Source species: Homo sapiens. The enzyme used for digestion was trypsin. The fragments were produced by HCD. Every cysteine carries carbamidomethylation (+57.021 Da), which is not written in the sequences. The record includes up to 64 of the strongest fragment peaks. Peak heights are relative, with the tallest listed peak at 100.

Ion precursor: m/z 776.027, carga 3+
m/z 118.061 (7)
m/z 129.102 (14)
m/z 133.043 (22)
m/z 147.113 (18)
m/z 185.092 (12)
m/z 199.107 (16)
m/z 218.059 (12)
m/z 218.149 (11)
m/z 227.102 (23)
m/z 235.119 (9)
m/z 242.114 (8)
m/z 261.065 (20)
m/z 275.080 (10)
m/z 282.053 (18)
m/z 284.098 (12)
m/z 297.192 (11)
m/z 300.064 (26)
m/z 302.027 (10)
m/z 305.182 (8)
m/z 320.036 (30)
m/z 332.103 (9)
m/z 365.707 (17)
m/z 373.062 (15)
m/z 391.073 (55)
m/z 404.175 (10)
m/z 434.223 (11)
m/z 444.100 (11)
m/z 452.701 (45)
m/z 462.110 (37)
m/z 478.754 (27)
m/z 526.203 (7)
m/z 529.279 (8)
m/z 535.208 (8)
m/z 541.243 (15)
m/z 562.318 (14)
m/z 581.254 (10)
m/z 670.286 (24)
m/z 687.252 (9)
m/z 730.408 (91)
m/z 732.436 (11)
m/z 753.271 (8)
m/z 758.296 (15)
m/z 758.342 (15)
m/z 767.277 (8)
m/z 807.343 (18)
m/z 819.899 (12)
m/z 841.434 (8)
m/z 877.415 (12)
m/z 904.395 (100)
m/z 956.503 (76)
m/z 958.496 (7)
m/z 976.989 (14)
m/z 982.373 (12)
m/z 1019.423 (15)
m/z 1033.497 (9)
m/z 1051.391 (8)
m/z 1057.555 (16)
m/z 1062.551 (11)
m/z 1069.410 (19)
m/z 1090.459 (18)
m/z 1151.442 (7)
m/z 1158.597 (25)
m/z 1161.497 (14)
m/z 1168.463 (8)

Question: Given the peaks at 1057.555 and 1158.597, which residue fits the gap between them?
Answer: gap=101.042; residue=threonine (T); residue mass=101.048

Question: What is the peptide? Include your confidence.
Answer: {"[Carbamyl]-GCNPSGHTQSVTTPEPAKEGTK": "confident, 99%"}

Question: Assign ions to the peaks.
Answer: 147.113: y1 | 305.182: y3 | 434.223: y4 | 562.318: y5 | 730.408: y7 | 365.707: y7++ | 956.503: y9 | 478.754: y9++ | 1057.555: y10 | 529.279: y10++ | 1158.597: y11 | 261.065: b2 | 753.271: b7 | 982.373: b9 | 1069.410: b10 | 535.208: b10++ | 129.102: y1-H2O | 841.434: y8-H2O | 1051.391: b10-H2O | 526.203: b10-H2O++ | 1151.442: b11-NH3 | 242.114: int(PSG) | 297.192: int(PAK) | 133.043: immonium C(cam)

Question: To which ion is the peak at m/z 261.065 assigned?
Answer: The m/z 261.065 peak is b2, meaning the first 2 residues (GC), charge 1+.

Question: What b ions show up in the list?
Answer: b2, b7, b9 and b10.

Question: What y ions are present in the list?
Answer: y1, y3, y4, y5, y7, y9, y10 and y11.